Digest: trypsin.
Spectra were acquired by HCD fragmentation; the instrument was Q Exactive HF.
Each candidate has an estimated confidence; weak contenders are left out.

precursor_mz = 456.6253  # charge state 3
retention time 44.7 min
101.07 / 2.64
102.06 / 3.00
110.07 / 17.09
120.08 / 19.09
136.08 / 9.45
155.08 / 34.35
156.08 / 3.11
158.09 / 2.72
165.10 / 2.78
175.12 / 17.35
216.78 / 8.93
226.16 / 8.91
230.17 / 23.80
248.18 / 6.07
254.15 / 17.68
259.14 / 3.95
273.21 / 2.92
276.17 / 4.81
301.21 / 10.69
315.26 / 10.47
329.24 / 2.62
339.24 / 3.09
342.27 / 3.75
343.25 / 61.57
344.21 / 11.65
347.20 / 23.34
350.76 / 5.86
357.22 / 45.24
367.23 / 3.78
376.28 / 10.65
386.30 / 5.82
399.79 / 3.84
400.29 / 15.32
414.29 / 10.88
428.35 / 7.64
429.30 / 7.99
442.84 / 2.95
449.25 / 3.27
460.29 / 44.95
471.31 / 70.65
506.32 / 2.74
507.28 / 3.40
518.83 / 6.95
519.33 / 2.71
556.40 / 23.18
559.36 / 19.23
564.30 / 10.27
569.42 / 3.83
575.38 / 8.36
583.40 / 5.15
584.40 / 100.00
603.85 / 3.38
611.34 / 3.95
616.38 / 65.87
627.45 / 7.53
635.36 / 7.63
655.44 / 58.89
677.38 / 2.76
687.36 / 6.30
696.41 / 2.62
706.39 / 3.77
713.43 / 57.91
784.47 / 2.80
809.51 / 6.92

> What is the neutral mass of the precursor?
1366.854 Da, from (m/z − 1.00728) × 3.

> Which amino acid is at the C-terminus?
R = arginine.

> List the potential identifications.
1. [+229.1629]-ALGLAPGVLATR | 0.99

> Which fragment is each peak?
175.12 is y1, 276.17 is y2, 347.20 is y3, 460.29 is y4, 559.36 is y5, 616.38 is y6, 713.43 is y7, 357.22 is y7²⁺, 784.47 is y8, 301.21 is b1, 414.29 is b2, 471.31 is b3, 584.40 is b4, 655.44 is b5, 809.51 is b7, 158.09 is y1-NH3, 259.14 is y2-NH3, 165.10 is y3-H2O²⁺, 696.41 is y7-NH3, 273.21 is a1, 556.40 is a4, 155.08 is int(PG), 254.15 is int(PGV), 367.23 is int(PGVL), 230.17 is tag ion

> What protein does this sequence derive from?
Immunity-related GTPase Q (Irgq, A0ABK0M2S5), residues 613 to 624.

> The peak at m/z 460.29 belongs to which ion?
The peak at m/z 460.29 is the ion y4, which here means the last 4 residues (LATR), charge 1+.